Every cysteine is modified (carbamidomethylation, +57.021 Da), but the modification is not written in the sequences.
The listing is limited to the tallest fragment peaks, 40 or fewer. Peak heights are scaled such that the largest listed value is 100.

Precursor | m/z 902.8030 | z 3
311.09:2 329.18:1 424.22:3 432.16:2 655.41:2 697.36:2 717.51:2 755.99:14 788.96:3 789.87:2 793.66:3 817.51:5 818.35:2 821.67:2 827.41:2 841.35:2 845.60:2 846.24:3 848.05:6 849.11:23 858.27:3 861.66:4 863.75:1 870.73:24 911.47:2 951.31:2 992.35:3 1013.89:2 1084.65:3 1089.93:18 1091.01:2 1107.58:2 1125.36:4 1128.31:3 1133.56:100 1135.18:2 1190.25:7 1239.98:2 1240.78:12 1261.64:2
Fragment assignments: 817.51 (y7+), 788.96 (y15++), 870.73 (y16++), 992.35 (y18++), 1133.56 (y21++), 755.99 (y21+++), 793.66 (y22+++), 861.66 (y16-H2O++), 311.09 (b3-H2O+), 424.22 (b4-H2O+), 818.35 (y7+ 13C)
Candidate: VQTLPGQENYPAVHANGIQSQVLSR [90%]
PTMs: none; Cleavages seen: 6 of 24; Taxon: Gallus gallus; Measured neutral mass: 2705.387 Da; Order not shown by the fragments: V1-T3, P5-Q7, E8-N9, P11-I18, Q19-R25

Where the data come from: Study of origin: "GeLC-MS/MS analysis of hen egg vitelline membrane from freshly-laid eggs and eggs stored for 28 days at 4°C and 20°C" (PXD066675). Sample origin: Gallus gallus. Sample details: strain: Lohmann Tradition laying hens; material: egg vitelline membrane; time: 0 days (freshly laid); treatment: none (freshly laid). The digesting enzyme was trypsin. The instrument in this experiment was LTQ Orbitrap Velos. Fragment m/z values are accurate only to about 0.5.